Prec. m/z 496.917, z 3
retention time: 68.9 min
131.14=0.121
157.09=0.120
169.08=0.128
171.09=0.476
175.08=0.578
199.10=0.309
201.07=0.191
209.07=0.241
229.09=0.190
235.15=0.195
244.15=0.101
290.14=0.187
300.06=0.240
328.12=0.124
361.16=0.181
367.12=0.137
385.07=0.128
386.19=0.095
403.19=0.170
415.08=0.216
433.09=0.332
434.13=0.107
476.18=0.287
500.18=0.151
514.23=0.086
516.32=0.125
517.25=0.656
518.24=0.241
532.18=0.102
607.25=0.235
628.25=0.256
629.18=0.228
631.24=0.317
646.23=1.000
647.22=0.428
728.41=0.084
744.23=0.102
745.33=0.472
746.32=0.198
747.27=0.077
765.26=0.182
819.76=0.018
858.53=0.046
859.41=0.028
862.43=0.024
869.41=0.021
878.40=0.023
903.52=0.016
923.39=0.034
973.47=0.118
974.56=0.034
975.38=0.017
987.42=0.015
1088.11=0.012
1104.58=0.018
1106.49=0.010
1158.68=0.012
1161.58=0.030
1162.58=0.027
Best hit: VVEGMDIVENLDR
Estimated probability: 0.99
Other contenders: none close
Modified residues: none | Monoisotopic mass: 1487.7290 Da | Bond coverage: 11 of 12 | Order taken from the database: none
Assigned peaks:
| m/z | ion |
|---|---|
| 157.09 | y1-H2O |
| 171.09 | a2 |
| 175.08 | y1 |
| 199.10 | b2 |
| 290.14 | y2 |
| 300.06 | a3 |
| 328.12 | b3 |
| 367.12 | b4-H2O |
| 403.19 | y3 |
| 500.18 | y4-NH3 |
| 516.32 | b5 |
| 517.25 | y4 |
| 518.24 | y4 iso1 |
| 628.25 | y5-H2O |
| 631.24 | b6 |
| 646.23 | y5 |
| 647.22 | y5 iso1 |
| 744.23 | b7 |
| 745.33 | y6 |
| 746.32 | y6 iso1 |
| 858.53 | y7 |
| 859.41 | y7 iso1 |
| 973.47 | y8 |
| 974.56 | y8 iso1 |
| 1104.58 | y9 |
| 1161.58 | y10 |
| 1162.58 | y10 iso1 |

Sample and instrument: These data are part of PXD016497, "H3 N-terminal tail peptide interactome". The origin of the sample is Xenopus laevis. The sample: material: egg extract; extract: biotinylated H3.3 N-terminal tail peptide pull-down, streptavidin beads. Digested with trypsin. The peptide ions were fragmented by HCD; the mass spectrometer was Orbitrap Fusion. The fragment scans are low resolution (about ±0.5 m/z).